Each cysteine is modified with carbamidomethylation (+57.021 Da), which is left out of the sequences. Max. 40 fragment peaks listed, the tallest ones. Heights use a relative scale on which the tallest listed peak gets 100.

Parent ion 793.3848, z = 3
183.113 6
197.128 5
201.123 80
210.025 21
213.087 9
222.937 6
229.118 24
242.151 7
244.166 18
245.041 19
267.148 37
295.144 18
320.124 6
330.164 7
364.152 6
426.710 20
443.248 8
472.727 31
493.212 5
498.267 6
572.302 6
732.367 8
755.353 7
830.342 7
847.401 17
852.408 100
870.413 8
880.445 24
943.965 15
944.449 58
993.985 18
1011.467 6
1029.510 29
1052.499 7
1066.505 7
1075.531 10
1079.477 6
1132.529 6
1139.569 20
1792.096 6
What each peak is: 755.353 y7, 852.408 y8, 426.710 y8++, 1139.569 y11, 1075.531 y20++, 229.118 b2, 993.985 b18++, 1066.505 y20-H2O++, 201.123 a2, 197.128 int VP, 242.151 int GAL, 320.124 int FDG, 364.152 int TFD
Proposed peptide: DIYTFDGALN(+0.98)KSTVPTDFSSAK (confidence 0.60)

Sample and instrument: The sample was taken from Homo sapiens. The sample: material: lung tissue; clinical group: adjacent non-malignant lung tissue; method: nanoLC-MS/MS, Q Exactive Plus, data-dependent, label-free. Enzyme used for proteolysis: trypsin. The method of fragmentation was HCD.